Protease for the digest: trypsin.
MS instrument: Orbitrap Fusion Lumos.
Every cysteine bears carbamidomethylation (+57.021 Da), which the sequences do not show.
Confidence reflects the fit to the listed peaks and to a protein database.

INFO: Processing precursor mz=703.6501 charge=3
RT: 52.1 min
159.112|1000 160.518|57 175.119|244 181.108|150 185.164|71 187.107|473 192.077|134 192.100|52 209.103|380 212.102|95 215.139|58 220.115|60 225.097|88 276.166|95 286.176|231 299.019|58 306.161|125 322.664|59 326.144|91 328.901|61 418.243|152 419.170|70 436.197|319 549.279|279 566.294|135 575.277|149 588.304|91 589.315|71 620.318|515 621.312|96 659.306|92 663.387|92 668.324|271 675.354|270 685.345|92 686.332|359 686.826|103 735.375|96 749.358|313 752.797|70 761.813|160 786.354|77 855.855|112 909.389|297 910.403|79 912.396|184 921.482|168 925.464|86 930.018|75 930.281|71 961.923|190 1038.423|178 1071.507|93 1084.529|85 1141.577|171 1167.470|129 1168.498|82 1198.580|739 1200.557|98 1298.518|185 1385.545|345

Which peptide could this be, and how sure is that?
SVVLTSHSMEECEALCTR
Assignment confidence: 0.99

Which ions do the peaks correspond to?
y_1 175.119, y_2 276.166, y_3 436.197, y_4 549.279, y_5 620.318, y_6 749.358, y_7 909.389, y_8 1038.423, y_9 1167.470, y_10 1298.518, y_11 1385.545, y_12++ 761.813, y_14++ 855.855, y_15++ 912.396, y_16++ 961.923, b_2 187.107, b_3 286.176, b_10 1071.507, b_11 1200.557, y_3-NH3 419.170, y_12-H2O++ 752.797, a_2 159.112, internal LT 215.139, internal SH 225.097, internal TSH 326.144

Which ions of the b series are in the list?
b2, b3, b10 and b11.

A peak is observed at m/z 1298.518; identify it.
That peak, m/z 1298.518, is y_10: the last 10 residues (MEECEALCTR), charge 1+.

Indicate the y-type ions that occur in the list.
y1, y2, y3, y4, y5, y6, y7, y8, y9, y10, y11, y12, y14, y15 and y16.

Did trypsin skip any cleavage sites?
Count: 0.